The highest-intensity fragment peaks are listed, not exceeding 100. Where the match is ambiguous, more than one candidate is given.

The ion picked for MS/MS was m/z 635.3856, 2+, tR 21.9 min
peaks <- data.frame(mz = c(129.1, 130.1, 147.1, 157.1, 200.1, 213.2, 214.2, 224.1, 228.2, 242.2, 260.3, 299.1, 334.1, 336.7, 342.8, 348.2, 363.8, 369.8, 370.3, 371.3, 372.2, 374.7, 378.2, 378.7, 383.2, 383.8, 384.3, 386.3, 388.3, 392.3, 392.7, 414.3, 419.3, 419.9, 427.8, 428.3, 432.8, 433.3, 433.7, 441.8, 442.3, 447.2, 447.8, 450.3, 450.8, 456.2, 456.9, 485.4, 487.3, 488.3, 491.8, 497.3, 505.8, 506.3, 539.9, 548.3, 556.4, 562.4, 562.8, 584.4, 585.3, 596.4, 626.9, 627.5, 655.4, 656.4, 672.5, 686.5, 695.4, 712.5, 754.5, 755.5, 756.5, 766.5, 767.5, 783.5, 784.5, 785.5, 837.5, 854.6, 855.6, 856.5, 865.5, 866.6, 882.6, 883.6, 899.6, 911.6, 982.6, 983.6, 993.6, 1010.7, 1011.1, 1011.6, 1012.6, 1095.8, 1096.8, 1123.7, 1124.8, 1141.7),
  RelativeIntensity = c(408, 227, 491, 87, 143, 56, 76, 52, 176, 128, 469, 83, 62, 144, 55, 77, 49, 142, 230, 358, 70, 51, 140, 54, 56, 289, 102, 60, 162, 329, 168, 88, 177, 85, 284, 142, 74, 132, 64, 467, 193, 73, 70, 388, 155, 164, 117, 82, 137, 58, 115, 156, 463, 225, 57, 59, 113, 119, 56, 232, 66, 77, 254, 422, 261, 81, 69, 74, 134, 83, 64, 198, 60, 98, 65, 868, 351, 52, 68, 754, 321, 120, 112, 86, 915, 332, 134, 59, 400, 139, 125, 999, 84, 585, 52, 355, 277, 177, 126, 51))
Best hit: RKEAVAQVQIK [99%]
Mods: none; Calculated mass: 1268.7565 Da; Precursor mass error: +0.1 ppm; Explained intensity: 48%; Bonds covered: 8 of 10; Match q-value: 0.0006; From protein: Small ribosomal subunit protein uS9c (rps9, O20029); Species: Chlamydomonas reinhardtii; Precursor neutral mass: 1268.757 Da; Order not shown by the fragments: R1-E3
Ion assignments:
- 129.1: a1
- 147.1: y1
- 242.2: y2-H2O
- 260.3: y2
- 370.3: y3-H2O
- 371.3: y3-NH3
- 372.2: y3-NH3 isotope
- 386.3: a3
- 388.3: y3
- 392.3: b7^2+
- 414.3: b3
- 441.8: b8^2+
- 485.4: b4
- 487.3: y4
- 488.3: y4 isotope
- 505.8: b9^2+
- 556.4: a5
- 584.4: b5
- 585.3: b5 isotope
- 655.4: b6
- 656.4: b6 isotope
- 686.5: y6
- 755.5: a7
- 766.5: b7-NH3
- 783.5: b7
- 784.5: b7 isotope
- 865.5: b8-NH3
- 882.6: b8
- 883.6: b8 isotope
- 993.6: b9-NH3
- 1010.7: b9
- 1123.7: b10
- 1124.8: b10 isotope

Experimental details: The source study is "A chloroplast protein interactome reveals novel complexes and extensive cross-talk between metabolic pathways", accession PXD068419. The biological source of the sample is Chlamydomonas reinhardtii. Sample conditions: material: cells; genotype: expressing Venus-3xFLAG-tagged chloroplast protein; treatment: anti-FLAG affinity purification; medium: TP medium, air bubbling, 150 umol photons m-2 s-1 light; extract: FLAG pull-down eluate, in-gel tryptic digest. enzyme=trypsin. Instrument of acquisition: Orbitrap Fusion Lumos. Fragment masses are of low resolution, good to about 0.5 m/z.